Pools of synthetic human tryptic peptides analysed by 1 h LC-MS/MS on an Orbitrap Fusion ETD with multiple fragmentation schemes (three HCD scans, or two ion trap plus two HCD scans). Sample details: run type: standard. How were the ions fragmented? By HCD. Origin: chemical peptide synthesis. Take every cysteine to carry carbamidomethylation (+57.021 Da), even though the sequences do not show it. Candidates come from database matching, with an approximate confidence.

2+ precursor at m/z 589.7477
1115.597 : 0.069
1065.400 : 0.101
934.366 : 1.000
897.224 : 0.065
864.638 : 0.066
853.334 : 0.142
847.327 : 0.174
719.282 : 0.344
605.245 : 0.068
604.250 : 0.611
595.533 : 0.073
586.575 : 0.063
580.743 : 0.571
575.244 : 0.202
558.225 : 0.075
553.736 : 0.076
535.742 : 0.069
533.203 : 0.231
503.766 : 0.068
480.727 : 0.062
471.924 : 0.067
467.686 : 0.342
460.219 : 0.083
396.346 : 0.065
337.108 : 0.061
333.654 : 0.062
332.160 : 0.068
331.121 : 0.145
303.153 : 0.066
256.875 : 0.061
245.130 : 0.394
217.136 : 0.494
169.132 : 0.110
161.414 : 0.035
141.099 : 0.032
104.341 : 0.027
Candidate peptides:
1. IMSQDPGCDR (99%)
Modifications: only the fixed ones; Molecular formula: C45H75N15O18S2; Measured neutral mass: 1177.481 Da; Residues the ladder does not order: P6-R10
Fragment annotation: 604.250 is y5 | 719.282 is y6 | 847.327 is y7 | 934.366 is y8 | 467.686 is y8++ | 1065.400 is y9 | 533.203 is y9++ | 245.130 is b2 | 332.160 is b3 | 460.219 is b4 | 575.244 is b5 | 558.225 is b5-NH3 | 217.136 is a2 | 580.743 is precursor-H2O++ | 331.121 is internal SQD